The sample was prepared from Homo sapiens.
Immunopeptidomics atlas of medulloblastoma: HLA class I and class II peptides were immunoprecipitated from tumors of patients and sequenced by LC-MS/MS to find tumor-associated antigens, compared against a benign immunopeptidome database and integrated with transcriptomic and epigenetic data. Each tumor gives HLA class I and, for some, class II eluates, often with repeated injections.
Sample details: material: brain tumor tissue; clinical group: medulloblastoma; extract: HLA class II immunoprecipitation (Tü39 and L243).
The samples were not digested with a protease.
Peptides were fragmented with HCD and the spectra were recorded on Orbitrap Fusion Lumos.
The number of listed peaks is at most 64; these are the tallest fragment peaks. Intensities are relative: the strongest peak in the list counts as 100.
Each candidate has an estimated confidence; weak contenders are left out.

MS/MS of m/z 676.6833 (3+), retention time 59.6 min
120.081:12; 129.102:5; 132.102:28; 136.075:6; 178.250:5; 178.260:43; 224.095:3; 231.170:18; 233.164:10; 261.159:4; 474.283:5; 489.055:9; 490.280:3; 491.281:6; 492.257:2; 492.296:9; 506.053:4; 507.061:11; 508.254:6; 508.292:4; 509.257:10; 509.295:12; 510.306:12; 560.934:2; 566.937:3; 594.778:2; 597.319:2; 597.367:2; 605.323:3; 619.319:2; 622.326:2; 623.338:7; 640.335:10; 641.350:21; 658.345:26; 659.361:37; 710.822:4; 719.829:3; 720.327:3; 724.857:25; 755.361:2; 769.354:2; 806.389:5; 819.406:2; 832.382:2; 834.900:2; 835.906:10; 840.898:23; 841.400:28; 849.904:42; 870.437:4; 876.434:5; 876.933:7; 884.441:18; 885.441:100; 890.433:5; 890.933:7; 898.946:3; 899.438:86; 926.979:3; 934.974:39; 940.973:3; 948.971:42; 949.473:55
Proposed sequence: FLYEYARRHPDYSVVL, 90%
Matched intensity: 47%; Bond coverage: 6 of 15; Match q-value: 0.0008; Protein: Albumin (ALB, P02768); Residues: 354-369; Organism: Homo sapiens; Precursor neutral mass: 2027.028 Da; Residues whose order the peaks leave open: F1-L2, Y3-D11
Annotation:
120.081:12 Imm-F; 129.102:5 ?; 132.102:28 y1; 136.075:6 Imm-Y; 178.250:5 ?; 178.260:43 ?; 224.095:3 ?; 231.170:18 y2; 233.164:10 a2; 261.159:4 b2; 474.283:5 ?; 489.055:9 ?; 490.280:3 ?; 491.281:6 ?; 492.257:2 ?; 492.296:9 ?; 506.053:4 ?; 507.061:11 ?; 508.254:6 ?; 508.292:4 ?; 509.257:10 ?; 509.295:12 ?; 510.306:12 ?; 560.934:2 ?; 566.937:3 ?; 594.778:2 ?; 597.319:2 ?; 597.367:2 ?; 605.323:3 ?; 619.319:2 ?; 622.326:2 ?; 623.338:7 ?; 640.335:10 ?; 641.350:21 ?; 658.345:26 ?; 659.361:37 ?; 710.822:4 ?; 719.829:3 ?; 720.327:3 ?; 724.857:25 b11++; 755.361:2 ?; 769.354:2 b6-H2O; 806.389:5 b12++; 819.406:2 ?; 832.382:2 ?; 834.900:2 ?; 835.906:10 ?; 840.898:23 b13-H2O++; 841.400:28 b13-H2O++ iso1; 849.904:42 b13++; 870.437:4 ?; 876.434:5 ?; 876.933:7 ?; 884.441:18 y14++; 885.441:100 ?; 890.433:5 b14-H2O++; 890.933:7 b14-H2O++ iso1; 898.946:3 ?; 899.438:86 b14++; 926.979:3 ?; 934.974:39 ?; 940.973:3 ?; 948.971:42 b15++; 949.473:55 b15++ iso1